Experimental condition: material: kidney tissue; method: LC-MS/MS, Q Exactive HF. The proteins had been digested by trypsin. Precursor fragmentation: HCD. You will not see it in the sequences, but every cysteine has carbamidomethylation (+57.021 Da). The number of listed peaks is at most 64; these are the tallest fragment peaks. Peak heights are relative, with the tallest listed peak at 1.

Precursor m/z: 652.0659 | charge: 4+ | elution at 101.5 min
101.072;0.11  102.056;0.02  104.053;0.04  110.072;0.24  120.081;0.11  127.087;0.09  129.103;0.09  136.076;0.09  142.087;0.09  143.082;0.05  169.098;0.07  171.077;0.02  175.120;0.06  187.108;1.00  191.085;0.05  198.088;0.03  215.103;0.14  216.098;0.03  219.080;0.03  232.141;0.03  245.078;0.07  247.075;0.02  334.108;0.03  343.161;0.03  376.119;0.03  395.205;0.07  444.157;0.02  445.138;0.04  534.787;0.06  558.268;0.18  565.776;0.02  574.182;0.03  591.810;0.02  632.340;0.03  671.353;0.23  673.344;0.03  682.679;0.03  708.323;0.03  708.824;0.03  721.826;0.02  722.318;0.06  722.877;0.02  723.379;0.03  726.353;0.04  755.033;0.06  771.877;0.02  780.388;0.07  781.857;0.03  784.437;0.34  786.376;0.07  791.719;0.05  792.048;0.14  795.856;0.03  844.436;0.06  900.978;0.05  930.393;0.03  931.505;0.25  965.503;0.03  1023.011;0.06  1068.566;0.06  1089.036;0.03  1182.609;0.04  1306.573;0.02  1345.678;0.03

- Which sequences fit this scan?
  DVQSMDELKDVYNHFLLYYGR
Match probability: 99%

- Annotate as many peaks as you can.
  187.108 [a2]; 784.437 [y6]; 931.505 [y7]; 110.072 [H immonium]; 671.353 [y5]; 558.268 [y4]; 215.103 [b2]; 792.048 [b19^3]; 101.072 [Q immonium]; 120.081 [F immonium]; 136.076 [Y immonium]; 780.388 [y12^2]; 395.205 [y3]; 245.078 [internal-DE]; 844.436 [y13^2]; 755.033 [y18^3]; 175.120 [y1]; 1023.011 [y16^2]; 534.787 [y8^2]; 1068.566 [y8]; 900.978 [y14^2]; 191.085 [internal-SM-CO]; 104.053 [M immonium]; 1182.609 [y9]; 1345.678 [y10]; 673.344 [y10^2]; 343.161 [b3]; 232.141 [y2]; 723.379 [y11^2+i]; 198.088 [internal-QS-H2O]; 216.098 [internal-QS]; 334.108 [internal-SMD]; 965.503 [y15^2]; 376.119 [internal-MDE]; 219.080 [internal-SM]; 722.877 [y11^2]; 102.056 [E immonium]; 591.810 [y9^2]; 247.075 [internal-MD]; 771.877 [y12-NH3^2]

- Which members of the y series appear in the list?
  y1, y2, y3, y4, y5, y6, y7, y8, y9, y10, y11, y12, y13, y14, y15, y16 and y18.

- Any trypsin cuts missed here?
  1 missed, following K9.

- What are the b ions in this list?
  b2, b3 and b19.

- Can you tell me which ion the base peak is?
  m/z 187.108 is a2: the first 2 residues (DV), charge 1+, minus CO.